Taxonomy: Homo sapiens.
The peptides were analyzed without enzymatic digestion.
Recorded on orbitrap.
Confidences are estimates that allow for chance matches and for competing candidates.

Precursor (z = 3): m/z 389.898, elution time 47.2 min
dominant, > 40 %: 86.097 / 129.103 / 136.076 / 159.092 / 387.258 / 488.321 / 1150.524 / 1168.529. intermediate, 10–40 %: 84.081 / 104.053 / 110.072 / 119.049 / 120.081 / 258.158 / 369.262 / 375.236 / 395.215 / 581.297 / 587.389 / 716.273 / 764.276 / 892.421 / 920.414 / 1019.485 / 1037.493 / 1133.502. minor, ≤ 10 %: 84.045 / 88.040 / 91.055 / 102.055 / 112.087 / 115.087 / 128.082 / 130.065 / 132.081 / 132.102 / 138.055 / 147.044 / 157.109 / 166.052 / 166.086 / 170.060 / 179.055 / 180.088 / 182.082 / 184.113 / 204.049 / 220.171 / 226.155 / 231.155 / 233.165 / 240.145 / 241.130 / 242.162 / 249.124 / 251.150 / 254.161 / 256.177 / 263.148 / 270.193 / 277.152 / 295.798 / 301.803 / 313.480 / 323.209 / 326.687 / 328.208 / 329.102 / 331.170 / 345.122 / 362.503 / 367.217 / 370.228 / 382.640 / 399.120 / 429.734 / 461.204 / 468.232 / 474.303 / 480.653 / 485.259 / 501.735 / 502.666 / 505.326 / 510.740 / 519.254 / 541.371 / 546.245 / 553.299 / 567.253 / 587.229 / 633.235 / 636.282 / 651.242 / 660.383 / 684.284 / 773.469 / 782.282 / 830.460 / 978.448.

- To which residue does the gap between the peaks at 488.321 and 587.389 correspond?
  The two peaks differ by 99.068; this matches valine (V), residue mass 99.068.

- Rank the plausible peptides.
  TRHWVIRSL (99%)

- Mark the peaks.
  imm(W) = 159.092; y4 = 488.321; imm(L/I) = 86.097; y5 = 587.389; b3 = 395.215; imm(H) = 110.072; b2 = 258.158; b4 = 581.297; y3 = 375.236; int(VIR) = 369.262; b2-NH3 = 241.130; y6 = 773.469; y1 = 132.102; a3 = 367.217; imm(R-NH3) = 112.087; b2-H2O = 240.145; a4 = 553.299

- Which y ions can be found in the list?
  y1, y3, y4, y5 and y6.